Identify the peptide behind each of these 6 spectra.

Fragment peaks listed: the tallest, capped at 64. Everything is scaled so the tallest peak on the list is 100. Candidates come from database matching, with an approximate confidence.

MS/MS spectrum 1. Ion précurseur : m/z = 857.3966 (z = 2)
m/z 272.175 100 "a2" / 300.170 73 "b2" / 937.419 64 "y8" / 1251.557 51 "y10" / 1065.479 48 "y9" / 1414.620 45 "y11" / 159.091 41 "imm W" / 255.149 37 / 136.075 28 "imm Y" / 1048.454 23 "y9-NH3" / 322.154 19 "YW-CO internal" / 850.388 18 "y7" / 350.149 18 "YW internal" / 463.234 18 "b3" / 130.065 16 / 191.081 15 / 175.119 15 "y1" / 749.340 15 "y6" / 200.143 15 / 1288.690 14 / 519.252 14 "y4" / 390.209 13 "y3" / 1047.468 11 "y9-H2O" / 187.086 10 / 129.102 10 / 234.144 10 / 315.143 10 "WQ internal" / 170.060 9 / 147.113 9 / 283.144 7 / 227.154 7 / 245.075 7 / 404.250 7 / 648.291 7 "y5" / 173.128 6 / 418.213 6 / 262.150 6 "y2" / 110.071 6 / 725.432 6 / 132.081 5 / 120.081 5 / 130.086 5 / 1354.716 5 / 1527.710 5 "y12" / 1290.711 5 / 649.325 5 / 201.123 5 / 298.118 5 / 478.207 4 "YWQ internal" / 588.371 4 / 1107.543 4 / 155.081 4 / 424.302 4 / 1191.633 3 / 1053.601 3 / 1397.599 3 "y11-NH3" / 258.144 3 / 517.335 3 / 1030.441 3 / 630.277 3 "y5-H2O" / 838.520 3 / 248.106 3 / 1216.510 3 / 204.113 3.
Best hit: WLYWQSTTEEQSR
How sure: high
Modifications: none
Explained intensity: 70%

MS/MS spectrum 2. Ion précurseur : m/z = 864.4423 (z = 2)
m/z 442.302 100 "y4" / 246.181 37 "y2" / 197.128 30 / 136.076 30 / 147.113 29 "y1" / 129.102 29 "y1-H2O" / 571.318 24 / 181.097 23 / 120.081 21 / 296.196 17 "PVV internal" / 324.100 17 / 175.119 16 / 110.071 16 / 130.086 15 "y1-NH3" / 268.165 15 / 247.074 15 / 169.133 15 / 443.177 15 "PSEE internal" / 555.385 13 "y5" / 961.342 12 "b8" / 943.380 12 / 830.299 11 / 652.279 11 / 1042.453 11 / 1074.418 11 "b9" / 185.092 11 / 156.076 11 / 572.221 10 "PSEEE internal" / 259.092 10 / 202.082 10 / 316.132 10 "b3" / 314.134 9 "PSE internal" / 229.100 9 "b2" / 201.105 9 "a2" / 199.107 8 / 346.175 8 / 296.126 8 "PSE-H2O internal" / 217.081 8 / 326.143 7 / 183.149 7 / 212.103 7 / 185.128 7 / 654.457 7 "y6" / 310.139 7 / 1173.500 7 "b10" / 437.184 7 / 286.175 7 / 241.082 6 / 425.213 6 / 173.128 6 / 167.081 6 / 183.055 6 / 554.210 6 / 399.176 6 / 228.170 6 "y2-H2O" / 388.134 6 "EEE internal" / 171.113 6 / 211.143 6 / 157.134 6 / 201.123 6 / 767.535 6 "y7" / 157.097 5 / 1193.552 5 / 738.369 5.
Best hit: MPSEEEEEIVIPVVK
How sure: high
Modifications: none
Explained intensity: 44%

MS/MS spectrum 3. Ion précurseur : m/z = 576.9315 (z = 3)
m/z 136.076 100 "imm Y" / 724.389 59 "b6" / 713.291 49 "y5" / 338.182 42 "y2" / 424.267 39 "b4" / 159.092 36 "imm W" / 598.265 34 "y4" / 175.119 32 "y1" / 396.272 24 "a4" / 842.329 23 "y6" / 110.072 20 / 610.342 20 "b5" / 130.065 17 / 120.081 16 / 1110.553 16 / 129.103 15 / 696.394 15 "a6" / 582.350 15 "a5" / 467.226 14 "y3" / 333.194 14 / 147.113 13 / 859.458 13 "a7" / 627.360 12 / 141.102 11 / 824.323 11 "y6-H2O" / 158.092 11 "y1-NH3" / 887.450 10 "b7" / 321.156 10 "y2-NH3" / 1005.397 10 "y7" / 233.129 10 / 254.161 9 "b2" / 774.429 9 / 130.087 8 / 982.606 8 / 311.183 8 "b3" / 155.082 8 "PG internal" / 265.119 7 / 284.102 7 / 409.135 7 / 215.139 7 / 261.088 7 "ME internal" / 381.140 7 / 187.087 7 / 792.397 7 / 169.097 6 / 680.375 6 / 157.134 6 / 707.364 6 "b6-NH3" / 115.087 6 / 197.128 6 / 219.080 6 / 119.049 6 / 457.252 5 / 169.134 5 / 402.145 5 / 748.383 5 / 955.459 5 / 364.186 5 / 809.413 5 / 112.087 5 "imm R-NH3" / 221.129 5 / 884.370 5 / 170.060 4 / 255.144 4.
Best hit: RPGIWNYEDMEYR
How sure: high
Modifications: none
Explained intensity: 66%

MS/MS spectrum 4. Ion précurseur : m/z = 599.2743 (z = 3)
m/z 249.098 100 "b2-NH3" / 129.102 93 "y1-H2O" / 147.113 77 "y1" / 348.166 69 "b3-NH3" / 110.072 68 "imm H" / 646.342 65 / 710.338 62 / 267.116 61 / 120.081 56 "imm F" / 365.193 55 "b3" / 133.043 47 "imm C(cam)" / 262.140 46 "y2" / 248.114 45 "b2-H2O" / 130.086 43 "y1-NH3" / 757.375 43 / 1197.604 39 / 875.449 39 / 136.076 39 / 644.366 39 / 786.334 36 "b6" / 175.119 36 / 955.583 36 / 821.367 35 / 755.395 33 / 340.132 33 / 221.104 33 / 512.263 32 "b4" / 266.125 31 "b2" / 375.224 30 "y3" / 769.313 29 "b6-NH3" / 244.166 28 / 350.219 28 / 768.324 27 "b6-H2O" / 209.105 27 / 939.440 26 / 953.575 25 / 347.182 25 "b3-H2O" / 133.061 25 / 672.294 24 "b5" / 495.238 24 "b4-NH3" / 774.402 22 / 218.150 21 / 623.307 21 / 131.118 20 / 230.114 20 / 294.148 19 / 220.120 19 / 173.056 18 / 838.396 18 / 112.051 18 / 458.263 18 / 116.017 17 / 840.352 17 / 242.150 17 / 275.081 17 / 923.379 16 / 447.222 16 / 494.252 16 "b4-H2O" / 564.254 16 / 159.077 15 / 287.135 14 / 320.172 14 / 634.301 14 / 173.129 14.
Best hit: QHVFC(cam)NSTQSTMLDK
How sure: high
Modifications: carbamidomethylation on C5
Explained intensity: 46%

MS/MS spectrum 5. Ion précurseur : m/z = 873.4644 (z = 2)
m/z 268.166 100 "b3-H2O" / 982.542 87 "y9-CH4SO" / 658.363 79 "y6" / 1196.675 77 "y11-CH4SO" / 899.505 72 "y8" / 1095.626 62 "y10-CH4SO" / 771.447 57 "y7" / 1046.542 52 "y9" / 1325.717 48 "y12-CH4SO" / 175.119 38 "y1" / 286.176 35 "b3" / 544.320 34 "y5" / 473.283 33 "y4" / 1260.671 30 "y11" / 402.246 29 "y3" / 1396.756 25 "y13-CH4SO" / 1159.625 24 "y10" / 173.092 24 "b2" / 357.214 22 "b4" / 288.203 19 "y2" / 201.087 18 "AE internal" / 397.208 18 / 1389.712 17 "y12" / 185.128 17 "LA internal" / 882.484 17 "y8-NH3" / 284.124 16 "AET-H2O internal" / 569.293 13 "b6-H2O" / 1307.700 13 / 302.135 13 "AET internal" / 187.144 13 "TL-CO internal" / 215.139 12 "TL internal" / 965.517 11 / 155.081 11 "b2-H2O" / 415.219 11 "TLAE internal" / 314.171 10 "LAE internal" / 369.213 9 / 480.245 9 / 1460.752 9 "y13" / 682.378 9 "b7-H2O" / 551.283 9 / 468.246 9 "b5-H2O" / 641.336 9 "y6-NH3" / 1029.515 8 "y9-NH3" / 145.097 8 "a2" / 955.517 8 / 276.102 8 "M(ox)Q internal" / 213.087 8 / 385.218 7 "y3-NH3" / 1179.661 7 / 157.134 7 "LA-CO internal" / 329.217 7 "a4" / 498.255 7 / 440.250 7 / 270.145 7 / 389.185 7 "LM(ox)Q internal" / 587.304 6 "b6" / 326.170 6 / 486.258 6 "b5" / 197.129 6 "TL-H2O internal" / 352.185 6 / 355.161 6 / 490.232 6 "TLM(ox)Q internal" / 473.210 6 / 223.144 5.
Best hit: ATLAETLM(ox)QLNAANLR
How sure: high
Modifications: oxidation on M8
Explained intensity: 90%

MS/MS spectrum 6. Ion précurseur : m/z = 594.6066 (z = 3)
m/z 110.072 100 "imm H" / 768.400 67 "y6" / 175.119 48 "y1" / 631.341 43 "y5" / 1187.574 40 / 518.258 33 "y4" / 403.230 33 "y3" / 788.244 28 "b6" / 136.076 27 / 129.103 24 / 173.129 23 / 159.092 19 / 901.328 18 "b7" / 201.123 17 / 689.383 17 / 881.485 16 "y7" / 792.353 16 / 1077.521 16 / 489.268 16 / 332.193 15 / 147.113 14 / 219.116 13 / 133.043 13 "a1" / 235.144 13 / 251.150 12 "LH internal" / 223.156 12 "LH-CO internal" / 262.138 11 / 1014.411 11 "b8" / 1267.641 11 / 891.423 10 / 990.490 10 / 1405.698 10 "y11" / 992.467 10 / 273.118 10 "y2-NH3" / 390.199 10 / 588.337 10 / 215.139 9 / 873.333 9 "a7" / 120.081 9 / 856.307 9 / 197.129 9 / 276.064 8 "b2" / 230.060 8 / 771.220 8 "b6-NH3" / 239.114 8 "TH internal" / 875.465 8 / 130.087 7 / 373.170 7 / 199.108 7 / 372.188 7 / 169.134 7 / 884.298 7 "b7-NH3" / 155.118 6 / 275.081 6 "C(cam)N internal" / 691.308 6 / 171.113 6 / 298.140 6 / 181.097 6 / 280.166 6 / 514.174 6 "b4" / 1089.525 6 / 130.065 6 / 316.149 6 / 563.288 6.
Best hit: C(cam)DTHC(cam)NILHIDIDR
How sure: high
Modifications: carbamidomethylation on C1 and carbamidomethylation on C5
Explained intensity: 51%

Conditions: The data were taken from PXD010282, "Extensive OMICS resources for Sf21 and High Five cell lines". Organisms in this study: Spodoptera frugiperda and Trichoplusia ni. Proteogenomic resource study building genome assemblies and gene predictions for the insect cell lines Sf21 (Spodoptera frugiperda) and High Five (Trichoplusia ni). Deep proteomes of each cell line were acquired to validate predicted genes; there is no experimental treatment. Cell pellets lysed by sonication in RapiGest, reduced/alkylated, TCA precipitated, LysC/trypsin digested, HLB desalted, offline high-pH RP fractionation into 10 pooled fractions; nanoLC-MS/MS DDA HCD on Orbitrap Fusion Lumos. The peptides result from digestion with trypsin. Charge deconvolution was applied to those fragments whose charge was readable.